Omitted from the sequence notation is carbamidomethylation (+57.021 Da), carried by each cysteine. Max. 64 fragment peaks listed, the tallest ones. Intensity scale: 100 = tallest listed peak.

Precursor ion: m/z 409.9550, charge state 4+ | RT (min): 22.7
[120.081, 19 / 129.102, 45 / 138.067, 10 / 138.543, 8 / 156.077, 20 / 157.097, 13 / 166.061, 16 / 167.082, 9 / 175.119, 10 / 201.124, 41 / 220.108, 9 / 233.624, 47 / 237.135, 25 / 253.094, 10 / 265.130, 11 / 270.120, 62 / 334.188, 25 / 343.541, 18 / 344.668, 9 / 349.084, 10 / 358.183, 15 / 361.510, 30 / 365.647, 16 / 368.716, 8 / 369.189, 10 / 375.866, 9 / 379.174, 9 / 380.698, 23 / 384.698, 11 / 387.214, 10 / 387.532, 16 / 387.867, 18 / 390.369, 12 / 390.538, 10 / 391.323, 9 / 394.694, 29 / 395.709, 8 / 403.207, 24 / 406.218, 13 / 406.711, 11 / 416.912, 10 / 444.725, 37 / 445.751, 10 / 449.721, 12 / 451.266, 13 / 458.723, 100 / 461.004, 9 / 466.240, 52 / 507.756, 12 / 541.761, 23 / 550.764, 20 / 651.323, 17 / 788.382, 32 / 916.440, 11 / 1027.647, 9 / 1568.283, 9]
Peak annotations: y2 +HN at 270.12, y3 +V at 369.19, y4 +P at 466.24, y4^2 at 233.62, b5 at 651.32, b6 +H at 788.38, b6^2 at 394.69, b7 +Q at 916.44, b7^2 at 458.72, b9^2 +PS at 550.76, y2-NH3 at 253.09, b7-H2O^2 at 449.72, b9-H2O^2 at 541.76, a2 at 201.12, int. VH at 237.14, int. PVH at 334.19
Best match: DLERHHQPSAPVHN
How sure: confident
Close rivals: n/a
Molecular formula: C69H105N25O22
Monoisotopic mass: 1635.7866 Da
Intensity explained: 48%
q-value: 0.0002
Source protein: Eukaryotic translation initiation factor 4E transporter-like isoform X1 (LOC113502900, A0A7E5WID0)
Observed mass: 1635.791 Da

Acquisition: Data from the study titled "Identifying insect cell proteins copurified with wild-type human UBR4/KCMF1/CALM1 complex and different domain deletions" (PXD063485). Species of origin: Trichoplusia ni. The sample: strain: High Five cells; material: purified recombinant human UBR4/KCMF1/CALM1 complex with copurified insect proteins; extract: HisTrap affinity and size-exclusion purification. Cleavage enzyme: Asp-N. MS instrument: Orbitrap Exploris 480 | fragmentation: HCD.